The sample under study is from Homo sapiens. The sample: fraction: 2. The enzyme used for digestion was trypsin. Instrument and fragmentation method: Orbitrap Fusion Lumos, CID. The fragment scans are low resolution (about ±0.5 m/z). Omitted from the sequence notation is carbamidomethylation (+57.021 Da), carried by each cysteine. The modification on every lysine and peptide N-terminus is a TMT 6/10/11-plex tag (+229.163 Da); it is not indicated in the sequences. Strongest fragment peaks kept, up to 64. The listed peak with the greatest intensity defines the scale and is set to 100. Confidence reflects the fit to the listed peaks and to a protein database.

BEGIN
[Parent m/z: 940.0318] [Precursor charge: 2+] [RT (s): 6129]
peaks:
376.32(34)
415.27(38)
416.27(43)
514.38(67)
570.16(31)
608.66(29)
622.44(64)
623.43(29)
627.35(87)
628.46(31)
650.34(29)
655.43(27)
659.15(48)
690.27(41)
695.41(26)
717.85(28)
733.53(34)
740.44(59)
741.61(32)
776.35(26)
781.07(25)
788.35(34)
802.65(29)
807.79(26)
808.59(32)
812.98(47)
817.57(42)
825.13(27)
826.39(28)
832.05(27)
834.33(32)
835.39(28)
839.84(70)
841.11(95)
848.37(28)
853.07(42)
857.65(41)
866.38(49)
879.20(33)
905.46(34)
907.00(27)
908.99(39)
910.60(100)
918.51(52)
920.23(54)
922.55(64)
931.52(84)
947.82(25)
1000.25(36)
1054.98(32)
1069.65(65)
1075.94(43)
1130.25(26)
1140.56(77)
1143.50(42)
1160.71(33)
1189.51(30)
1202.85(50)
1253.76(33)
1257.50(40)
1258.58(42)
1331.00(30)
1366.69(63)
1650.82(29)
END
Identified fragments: 376.32: y1 +K, 622.44: y3 +FV, 415.27: b2 +NA, 514.38: b3 +V, 627.35: b4 +L, 740.44: b5 +L, 1257.50: b10, 623.43: y3 M+1, 628.46: b4 M+1, 741.61: b5 M+1
Sequences that fit:
- NAVLLASEDDFVK - 0.95
Formula: C79[13C]8H141N17[15N]2O26
Calculated monoisotopic mass: 1878.0504 Da
Mass error: -0.7 ppm
Source protein: Alpha-tocopherol transfer protein-like (TTPAL, Q9BTX7)
Residues: 287-299
Neutral mass: 1878.049 Da
Peptide ends: one end was not made by the enzyme
Residues the ladder does not order: N1-A2, A6-D10, F11-V12